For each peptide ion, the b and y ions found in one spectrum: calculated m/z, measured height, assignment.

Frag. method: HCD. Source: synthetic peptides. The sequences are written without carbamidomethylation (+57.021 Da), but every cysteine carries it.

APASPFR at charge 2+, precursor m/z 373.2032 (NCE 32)
m/z: 577.309 | relInt: 1.000 | ion: y5; m/z: 506.272 | relInt: 0.530 | ion: y4; m/z: 169.097 | relInt: 0.260 | ion: b2; m/z: 419.240 | relInt: 0.250 | ion: y3; m/z: 674.362 | relInt: 0.210 | ion: y6; m/z: 337.685 | relInt: 0.200 | ion: y6++;
m/z: 175.119 | relInt: 0.120 | ion: y1; m/z: 240.134 | relInt: 0.020 | ion: b3; m/z: 322.187 | relInt: 0.020 | ion: y2

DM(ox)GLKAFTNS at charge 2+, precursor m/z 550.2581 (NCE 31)
m/z: 837.446 | relInt: 1.000 | ion: y8; m/z: 263.070 | relInt: 0.681 | ion: b2; m/z: 220.093 | relInt: 0.532 | ion: y2; m/z: 880.423 | relInt: 0.511 | ion: b8; m/z: 320.091 | relInt: 0.468 | ion: b3; m/z: 779.376 | relInt: 0.447 | ion: b7;
m/z: 667.341 | relInt: 0.383 | ion: y6; m/z: 433.175 | relInt: 0.277 | ion: b4; m/z: 106.050 | relInt: 0.213 | ion: y1

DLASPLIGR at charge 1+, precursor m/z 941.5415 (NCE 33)
m/z: 826.515 | relInt: 1.000 | ion: y8; m/z: 175.119 | relInt: 0.190 | ion: y1; m/z: 555.361 | relInt: 0.180 | ion: y5; m/z: 597.324 | relInt: 0.150 | ion: b6; m/z: 387.187 | relInt: 0.100 | ion: b4; m/z: 484.240 | relInt: 0.080 | ion: b5;
m/z: 232.140 | relInt: 0.070 | ion: y2; m/z: 300.155 | relInt: 0.070 | ion: b3; m/z: 710.408 | relInt: 0.070 | ion: b7; m/z: 713.430 | relInt: 0.060 | ion: y7; m/z: 345.224 | relInt: 0.050 | ion: y3; m/z: 642.393 | relInt: 0.050 | ion: y6;
m/z: 229.118 | relInt: 0.040 | ion: b2; m/z: 767.430 | relInt: 0.020 | ion: b8; m/z: 458.309 | relInt: 0.010 | ion: y4

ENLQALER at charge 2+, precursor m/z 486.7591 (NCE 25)
m/z: 488.283 | relInt: 1.000 | ion: y4; m/z: 616.341 | relInt: 0.590 | ion: y5; m/z: 417.246 | relInt: 0.380 | ion: y3; m/z: 729.425 | relInt: 0.300 | ion: y6; m/z: 244.093 | relInt: 0.270 | ion: b2; m/z: 304.162 | relInt: 0.270 | ion: y2;
m/z: 175.119 | relInt: 0.140 | ion: y1; m/z: 365.216 | relInt: 0.120 | ion: y6++; m/z: 357.177 | relInt: 0.080 | ion: b3; m/z: 308.674 | relInt: 0.040 | ion: y5++; m/z: 422.238 | relInt: 0.020 | ion: y7++; m/z: 485.235 | relInt: 0.020 | ion: b4;
m/z: 843.468 | relInt: 0.020 | ion: y7; m/z: 556.273 | relInt: 0.010 | ion: b5

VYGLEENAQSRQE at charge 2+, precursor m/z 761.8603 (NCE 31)
m/z: 320.160 | relInt: 1.000 | ion: b3; m/z: 1260.582 | relInt: 0.940 | ion: y11; m/z: 1090.476 | relInt: 0.910 | ion: y9; m/z: 961.433 | relInt: 0.900 | ion: y8; m/z: 832.391 | relInt: 0.590 | ion: y7; m/z: 519.252 | relInt: 0.530 | ion: y4;
m/z: 263.139 | relInt: 0.490 | ion: b2; m/z: 718.348 | relInt: 0.420 | ion: y6; m/z: 647.311 | relInt: 0.340 | ion: y5; m/z: 1091.500 | relInt: 0.340 | ion: b10; m/z: 432.220 | relInt: 0.180 | ion: y3; m/z: 1203.560 | relInt: 0.180 | ion: y10;
m/z: 712.326 | relInt: 0.160 | ion: y12++; m/z: 433.245 | relInt: 0.100 | ion: b4; m/z: 276.119 | relInt: 0.090 | ion: y2; m/z: 148.060 | relInt: 0.070 | ion: y1; m/z: 602.284 | relInt: 0.070 | ion: y10++

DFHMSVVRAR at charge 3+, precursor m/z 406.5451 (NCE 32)
m/z: 409.737 | relInt: 1.000 | ion: y7++; m/z: 478.266 | relInt: 0.460 | ion: y8++; m/z: 344.217 | relInt: 0.230 | ion: y6++; m/z: 687.426 | relInt: 0.080 | ion: y6; m/z: 175.119 | relInt: 0.070 | ion: y1; m/z: 400.162 | relInt: 0.070 | ion: b3;
m/z: 818.466 | relInt: 0.040 | ion: y7; m/z: 246.156 | relInt: 0.030 | ion: y2; m/z: 300.701 | relInt: 0.020 | ion: y5++; m/z: 501.326 | relInt: 0.020 | ion: y4; m/z: 551.801 | relInt: 0.020 | ion: y9++; m/z: 600.394 | relInt: 0.010 | ion: y5

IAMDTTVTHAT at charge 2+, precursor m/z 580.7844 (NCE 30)
m/z: 185.128 | relInt: 1.000 | ion: b2; m/z: 976.440 | relInt: 0.730 | ion: y9; m/z: 845.400 | relInt: 0.530 | ion: y8; m/z: 1047.478 | relInt: 0.430 | ion: y10; m/z: 730.373 | relInt: 0.370 | ion: y7; m/z: 429.209 | relInt: 0.360 | ion: y4;
m/z: 328.162 | relInt: 0.300 | ion: y3; m/z: 629.325 | relInt: 0.250 | ion: y6; m/z: 528.278 | relInt: 0.180 | ion: y5; m/z: 120.066 | relInt: 0.080 | ion: y1; m/z: 488.724 | relInt: 0.080 | ion: y9++; m/z: 431.196 | relInt: 0.070 | ion: b4;
m/z: 316.169 | relInt: 0.030 | ion: b3; m/z: 524.242 | relInt: 0.030 | ion: y10++; m/z: 191.103 | relInt: 0.020 | ion: y2; m/z: 485.737 | relInt: 0.020 | ion: b9++

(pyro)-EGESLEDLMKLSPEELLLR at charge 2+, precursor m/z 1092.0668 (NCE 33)
m/z: 956.541 | relInt: 1.000 | ion: y8; m/z: 385.135 | relInt: 0.930 | ion: b4; m/z: 1069.625 | relInt: 0.750 | ion: y9; m/z: 498.219 | relInt: 0.690 | ion: b5; m/z: 869.509 | relInt: 0.650 | ion: y7; m/z: 742.289 | relInt: 0.520 | ion: b7;
m/z: 1197.720 | relInt: 0.510 | ion: y10; m/z: 627.262 | relInt: 0.480 | ion: b6; m/z: 175.119 | relInt: 0.460 | ion: y1; m/z: 1328.761 | relInt: 0.340 | ion: y11; m/z: 298.103 | relInt: 0.280 | ion: b3; m/z: 514.371 | relInt: 0.280 | ion: y4;
m/z: 855.373 | relInt: 0.210 | ion: b8; m/z: 643.414 | relInt: 0.180 | ion: y5; m/z: 288.203 | relInt: 0.140 | ion: y2; m/z: 401.287 | relInt: 0.140 | ion: y3; m/z: 599.364 | relInt: 0.120 | ion: y10++; m/z: 1227.593 | relInt: 0.110 | ion: b11;
m/z: 1441.845 | relInt: 0.100 | ion: y12; m/z: 1556.872 | relInt: 0.100 | ion: y13; m/z: 721.426 | relInt: 0.070 | ion: y12++; m/z: 778.939 | relInt: 0.060 | ion: y13++; m/z: 1314.625 | relInt: 0.060 | ion: b12; m/z: 1685.914 | relInt: 0.050 | ion: y14;
m/z: 169.061 | relInt: 0.040 | ion: b2; m/z: 664.884 | relInt: 0.040 | ion: y11++; m/z: 843.461 | relInt: 0.040 | ion: y14++; m/z: 772.456 | relInt: 0.030 | ion: y6; m/z: 943.519 | relInt: 0.030 | ion: y16++; m/z: 986.414 | relInt: 0.030 | ion: b9;
m/z: 900.003 | relInt: 0.020 | ion: y15++

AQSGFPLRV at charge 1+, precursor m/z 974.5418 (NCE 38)
m/z: 200.103 | relInt: 1.000 | ion: b2; m/z: 484.324 | relInt: 0.513 | ion: y4; m/z: 857.463 | relInt: 0.461 | ion: b8; m/z: 344.156 | relInt: 0.308 | ion: b4; m/z: 491.225 | relInt: 0.256 | ion: b5; m/z: 688.414 | relInt: 0.256 | ion: y6;
m/z: 274.187 | relInt: 0.231 | ion: y2; m/z: 775.446 | relInt: 0.205 | ion: y7; m/z: 287.135 | relInt: 0.179 | ion: b3; m/z: 631.393 | relInt: 0.128 | ion: y5

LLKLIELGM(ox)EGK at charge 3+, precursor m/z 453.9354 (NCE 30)
m/z: 537.234 | relInt: 1.000 | ion: y5; m/z: 650.318 | relInt: 0.500 | ion: y6; m/z: 710.481 | relInt: 0.330 | ion: b6; m/z: 567.315 | relInt: 0.300 | ion: y10++; m/z: 468.354 | relInt: 0.260 | ion: b4; m/z: 779.360 | relInt: 0.230 | ion: y7;
m/z: 355.270 | relInt: 0.210 | ion: b3; m/z: 204.134 | relInt: 0.180 | ion: y2; m/z: 623.857 | relInt: 0.180 | ion: y11++; m/z: 1005.529 | relInt: 0.180 | ion: y9; m/z: 892.444 | relInt: 0.170 | ion: y8; m/z: 333.177 | relInt: 0.160 | ion: y3;
m/z: 227.175 | relInt: 0.130 | ion: b2; m/z: 325.663 | relInt: 0.130 | ion: y6++; m/z: 581.438 | relInt: 0.130 | ion: b5; m/z: 480.212 | relInt: 0.100 | ion: y4; m/z: 147.113 | relInt: 0.070 | ion: y1; m/z: 269.121 | relInt: 0.040 | ion: y5++;
m/z: 355.744 | relInt: 0.020 | ion: b6++; m/z: 240.610 | relInt: 0.010 | ion: y4++

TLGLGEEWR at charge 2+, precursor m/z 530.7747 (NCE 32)
m/z: 846.410 | relInt: 1.000 | ion: y7; m/z: 676.305 | relInt: 0.380 | ion: y5; m/z: 215.139 | relInt: 0.200 | ion: b2; m/z: 272.160 | relInt: 0.190 | ion: b3; m/z: 361.198 | relInt: 0.100 | ion: y2; m/z: 789.389 | relInt: 0.090 | ion: y6;
m/z: 490.241 | relInt: 0.060 | ion: y3; m/z: 175.119 | relInt: 0.040 | ion: y1; m/z: 619.283 | relInt: 0.040 | ion: y4; m/z: 959.495 | relInt: 0.020 | ion: y8

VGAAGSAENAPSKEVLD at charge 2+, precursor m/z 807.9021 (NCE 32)
m/z: 228.134 | relInt: 1.000 | ion: b3; m/z: 787.420 | relInt: 0.980 | ion: y7; m/z: 247.129 | relInt: 0.570 | ion: y2; m/z: 635.307 | relInt: 0.550 | ion: b14++; m/z: 828.385 | relInt: 0.510 | ion: b10; m/z: 157.097 | relInt: 0.480 | ion: b2;
m/z: 1316.633 | relInt: 0.390 | ion: y13; m/z: 299.171 | relInt: 0.310 | ion: b4; m/z: 1269.607 | relInt: 0.310 | ion: b14; m/z: 972.500 | relInt: 0.260 | ion: y9; m/z: 858.457 | relInt: 0.250 | ion: y8; m/z: 1172.579 | relInt: 0.240 | ion: y11;
m/z: 1368.675 | relInt: 0.220 | ion: b15; m/z: 1101.542 | relInt: 0.210 | ion: y10; m/z: 1259.611 | relInt: 0.190 | ion: y12; m/z: 603.335 | relInt: 0.130 | ion: y5; m/z: 684.841 | relInt: 0.130 | ion: b15++; m/z: 443.225 | relInt: 0.120 | ion: b6;
m/z: 643.305 | relInt: 0.120 | ion: b8; m/z: 757.348 | relInt: 0.120 | ion: b9; m/z: 356.193 | relInt: 0.110 | ion: b5; m/z: 514.262 | relInt: 0.090 | ion: b7; m/z: 1387.670 | relInt: 0.090 | ion: y14; m/z: 1012.469 | relInt: 0.070 | ion: b12;
m/z: 690.367 | relInt: 0.050 | ion: y6; m/z: 346.197 | relInt: 0.040 | ion: y3; m/z: 1140.564 | relInt: 0.040 | ion: b13; m/z: 134.045 | relInt: 0.030 | ion: y1; m/z: 570.786 | relInt: 0.030 | ion: b13++; m/z: 758.368 | relInt: 0.030 | ion: y16++;
m/z: 1515.729 | relInt: 0.030 | ion: y16; m/z: 741.383 | relInt: 0.020 | ion: b16++